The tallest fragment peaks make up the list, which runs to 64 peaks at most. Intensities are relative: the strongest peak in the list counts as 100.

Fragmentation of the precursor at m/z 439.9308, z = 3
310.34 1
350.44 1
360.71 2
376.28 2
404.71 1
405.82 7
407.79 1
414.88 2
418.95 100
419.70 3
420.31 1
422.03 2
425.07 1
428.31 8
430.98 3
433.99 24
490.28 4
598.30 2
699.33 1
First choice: (tmt)-LSPATENK(tmt) [very high]
Modified residues: a TMT 6/10/11-plex tag on the N-terminus and a TMT 6/10/11-plex tag on K8; Molecular formula: C52[13C]8H102N12[15N]2O18; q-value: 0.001; From protein: Nuclear pore complex protein Nup93 (Nup93, Q8BJ71); Protein positions: 363-370; Taxon: Mus musculus; Neutral mass: 1316.771 Da; Residues whose order the peaks leave open: L1-E6, N7-K8
Ions assigned:
490.28 y2
405.82 b6-H2O++
433.99 p-H2O+++

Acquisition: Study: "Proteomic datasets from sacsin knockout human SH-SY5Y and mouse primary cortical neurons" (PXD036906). Material from Mus musculus was analysed. The enzyme used for digestion was trypsin. Fragment ions were generated by CID. The fragment scans are low resolution (about ±0.5 m/z).